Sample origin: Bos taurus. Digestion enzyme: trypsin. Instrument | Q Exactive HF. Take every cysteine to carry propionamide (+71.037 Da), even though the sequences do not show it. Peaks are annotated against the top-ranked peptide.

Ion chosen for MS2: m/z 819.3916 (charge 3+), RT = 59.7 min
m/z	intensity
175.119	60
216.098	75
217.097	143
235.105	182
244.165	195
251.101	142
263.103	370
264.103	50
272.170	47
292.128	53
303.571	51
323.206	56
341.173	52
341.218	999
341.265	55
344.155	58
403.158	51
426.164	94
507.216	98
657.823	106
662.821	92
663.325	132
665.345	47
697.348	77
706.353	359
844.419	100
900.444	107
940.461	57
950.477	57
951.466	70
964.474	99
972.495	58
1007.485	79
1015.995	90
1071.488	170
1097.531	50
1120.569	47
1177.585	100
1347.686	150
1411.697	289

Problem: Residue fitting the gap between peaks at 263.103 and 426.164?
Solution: The observed gap, 163.061, agrees with the residue mass of tyrosine (Y), 163.063.

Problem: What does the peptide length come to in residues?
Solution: 20 amino acid residues.

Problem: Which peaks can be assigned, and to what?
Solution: 216.098 SQ internal, 235.105 a2+, 244.165 y2+, 251.101 YS internal, 263.103 b2+, 292.128 QY internal, 323.206 y3-H2O+, 341.218 y3+, 344.155 SQQ internal, 426.164 b3+, 507.216 YSQQ internal, 657.823 y11++, 697.348 y12-H2O++, 706.353 y12++, 844.419 y14++, 972.495 y16++, 1007.485 y17-NH3++, 1015.995 y17++, 1097.531 y18++, 1120.569 y9+, 1177.585 y10+, 1411.697 y12+

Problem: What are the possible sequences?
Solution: FDYSQQYIPHGYM(+15.99)ELNIPPK
How sure: 0.99

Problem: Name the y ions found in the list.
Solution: y2, y3, y9, y10, y11, y12, y14, y16, y17 and y18.

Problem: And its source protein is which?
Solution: Kynurenine 3-monooxygenase (KMO, A0A3Q1M294), residues 183 to 202.

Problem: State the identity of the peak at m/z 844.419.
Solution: m/z: 844.419 | Ion: y14++ | Description: the last 14 residues (YIPHGYMELNIPPK), charge 2+

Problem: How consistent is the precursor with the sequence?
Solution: We calculate m/z 819.3912, so the error is +0.5 ppm.